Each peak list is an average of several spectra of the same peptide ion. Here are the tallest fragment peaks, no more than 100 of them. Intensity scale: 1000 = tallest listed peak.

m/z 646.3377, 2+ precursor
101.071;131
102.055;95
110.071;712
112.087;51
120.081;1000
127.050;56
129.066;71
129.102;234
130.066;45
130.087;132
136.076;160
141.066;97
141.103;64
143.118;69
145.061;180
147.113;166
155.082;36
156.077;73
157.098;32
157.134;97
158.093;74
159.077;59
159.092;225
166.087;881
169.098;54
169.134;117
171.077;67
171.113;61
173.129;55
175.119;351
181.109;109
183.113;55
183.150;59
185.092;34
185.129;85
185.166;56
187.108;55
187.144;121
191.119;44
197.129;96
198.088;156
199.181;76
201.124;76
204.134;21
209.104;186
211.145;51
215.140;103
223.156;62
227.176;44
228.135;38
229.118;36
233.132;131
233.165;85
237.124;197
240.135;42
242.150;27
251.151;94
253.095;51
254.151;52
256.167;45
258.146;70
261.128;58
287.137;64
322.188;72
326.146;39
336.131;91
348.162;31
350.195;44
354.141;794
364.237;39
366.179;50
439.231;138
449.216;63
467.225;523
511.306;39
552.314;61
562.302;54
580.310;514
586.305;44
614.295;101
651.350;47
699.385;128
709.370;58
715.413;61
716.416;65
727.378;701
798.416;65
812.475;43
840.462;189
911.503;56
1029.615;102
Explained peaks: 101.071 (int. GA-CO); 110.071 (Imm-H); 120.081 (Imm-F); 127.050 (int. SG-H2O); 129.066 (int. GA); 141.066 (int. AS-H2O); 145.061 (int. SG); 157.134 (int. IA-CO); 159.077 (int. AS); 166.087 (y1+); 185.129 (int. IA); 199.181 (int. IL-CO); 223.156 (int. HI-CO); 227.176 (int. IL); 237.124 (y2+); 251.151 (int. HI); 253.095 (int. DH); 287.137 (int. ASGA); 326.146 (a3+); 336.131 (b3-H2O+); 354.141 (b3+); 364.237 (int. HIL); 366.179 (int. DHI); 439.231 (a4+); 449.216 (b4-H2O+); 467.225 (b4+); 511.306 (int. HILF); 552.314 (a5+); 562.302 (b5-H2O+); 580.310 (b5+); 699.385 (a6+); 709.370 (b6-H2O+); 727.378 (b6+); 812.475 (a7+); 840.462 (b7+); 911.503 (b8+)
Sequences that fit:
* TDHILFIASGAF 0.99
Calculated monoisotopic mass: 1290.6608 Da | Matched intensity: 62% | Cleavages seen: 8 of 11 | Protein: ATP-dependent protease ATPase subunit HslU (hslU, P0A6H5) | Order taken from the database: T1-H3, S9-G10

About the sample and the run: Source species: Escherichia coli. Fragmentation type: HCD.